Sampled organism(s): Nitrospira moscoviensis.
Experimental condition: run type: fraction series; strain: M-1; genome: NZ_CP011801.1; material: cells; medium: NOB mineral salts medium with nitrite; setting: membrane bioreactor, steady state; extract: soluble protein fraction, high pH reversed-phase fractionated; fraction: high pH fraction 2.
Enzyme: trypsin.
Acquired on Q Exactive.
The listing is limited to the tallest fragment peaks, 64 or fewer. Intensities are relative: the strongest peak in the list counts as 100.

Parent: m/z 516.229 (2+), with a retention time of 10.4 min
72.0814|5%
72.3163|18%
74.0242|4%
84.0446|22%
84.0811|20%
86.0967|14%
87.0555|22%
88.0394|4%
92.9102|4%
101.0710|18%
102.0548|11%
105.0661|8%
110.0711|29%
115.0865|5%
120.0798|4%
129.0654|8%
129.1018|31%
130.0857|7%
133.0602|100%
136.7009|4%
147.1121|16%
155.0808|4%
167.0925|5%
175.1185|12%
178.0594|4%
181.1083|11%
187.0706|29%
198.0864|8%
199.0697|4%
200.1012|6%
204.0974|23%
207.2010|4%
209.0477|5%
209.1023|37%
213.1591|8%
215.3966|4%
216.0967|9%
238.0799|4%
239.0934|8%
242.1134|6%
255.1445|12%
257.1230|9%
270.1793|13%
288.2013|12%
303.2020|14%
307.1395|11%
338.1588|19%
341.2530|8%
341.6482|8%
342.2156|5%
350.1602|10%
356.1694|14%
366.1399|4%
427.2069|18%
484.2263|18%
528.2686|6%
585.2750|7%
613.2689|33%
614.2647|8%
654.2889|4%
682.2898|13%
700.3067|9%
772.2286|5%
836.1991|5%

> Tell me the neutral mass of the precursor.
Using (m/z − 1.00728) × 2, the mass is 1030.443 Da.

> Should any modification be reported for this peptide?
No, none.

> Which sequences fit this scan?
HAFAGESQAN, confident

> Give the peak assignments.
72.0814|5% ?
72.3163|18% ?
74.0242|4% ?
84.0446|22% imm E-18
84.0811|20% ?
86.0967|14% ?
87.0555|22% imm N
88.0394|4% ?
92.9102|4% ?
101.0710|18% imm Q
102.0548|11% imm E
105.0661|8% ?
110.0711|29% imm H
115.0865|5% ?
120.0798|4% imm F
129.0654|8% int. AG
129.1018|31% ?
130.0857|7% ?
133.0602|100% y1
136.7009|4% ?
147.1121|16% ?
155.0808|4% ?
167.0925|5% ?
175.1185|12% ?
178.0594|4% ?
181.1083|11% a2
187.0706|29% y2-17
198.0864|8% int. SQ-18
199.0697|4% ?
200.1012|6% int. QA
204.0974|23% y2
207.2010|4% ?
209.0477|5% ?
209.1023|37% b2
213.1591|8% ?
215.3966|4% ?
216.0967|9% int. SQ
238.0799|4% ?
239.0934|8% ?
242.1134|6% ?
255.1445|12% ?
257.1230|9% ?
270.1793|13% ?
288.2013|12% ?
303.2020|14% ?
307.1395|11% b6^2
338.1588|19% b3-18
341.2530|8% ?
341.6482|8% b7-18^2
342.2156|5% ?
350.1602|10% ?
356.1694|14% b3
366.1399|4% ?
427.2069|18% b4
484.2263|18% b5
528.2686|6% ?
585.2750|7% a6
613.2689|33% b6
614.2647|8% ?
654.2889|4% ?
682.2898|13% b7-18
700.3067|9% b7
772.2286|5% ?
836.1991|5% ?

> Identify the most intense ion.
Assignment for m/z 133.0602: y1, i.e. the last residue (N), charge 1+.